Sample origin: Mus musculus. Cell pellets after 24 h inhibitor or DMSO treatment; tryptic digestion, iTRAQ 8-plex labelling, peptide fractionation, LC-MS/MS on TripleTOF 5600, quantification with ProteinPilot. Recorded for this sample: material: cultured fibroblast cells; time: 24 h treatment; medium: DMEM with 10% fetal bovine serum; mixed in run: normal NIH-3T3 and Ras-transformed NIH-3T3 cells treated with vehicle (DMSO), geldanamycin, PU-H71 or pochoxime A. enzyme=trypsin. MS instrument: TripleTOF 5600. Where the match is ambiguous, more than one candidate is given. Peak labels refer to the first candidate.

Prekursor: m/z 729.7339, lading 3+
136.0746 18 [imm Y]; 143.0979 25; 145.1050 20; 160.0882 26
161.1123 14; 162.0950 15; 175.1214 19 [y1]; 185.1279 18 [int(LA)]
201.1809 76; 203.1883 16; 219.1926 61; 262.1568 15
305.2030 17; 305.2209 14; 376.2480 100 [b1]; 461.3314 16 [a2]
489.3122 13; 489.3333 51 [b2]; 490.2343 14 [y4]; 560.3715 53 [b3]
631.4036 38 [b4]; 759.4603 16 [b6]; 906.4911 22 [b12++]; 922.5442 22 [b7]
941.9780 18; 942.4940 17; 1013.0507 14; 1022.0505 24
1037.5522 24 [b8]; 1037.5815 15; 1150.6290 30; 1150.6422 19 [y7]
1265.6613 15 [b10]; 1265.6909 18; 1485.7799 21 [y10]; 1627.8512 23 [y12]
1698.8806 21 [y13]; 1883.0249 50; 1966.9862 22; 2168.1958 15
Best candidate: (+304.21)-ALAAAGYDVEK(+304.21)NNSR, firm
Mods: an iTRAQ 8-plex tag on the N-terminus and an iTRAQ 8-plex tag on K11 | Chemical formula: C80[13C]14H155N27[15N]2O30 | Matched intensity: 49% | Precursor neutral mass: 2186.180 Da | Stretches of unproven order: V9-E10, N13-S14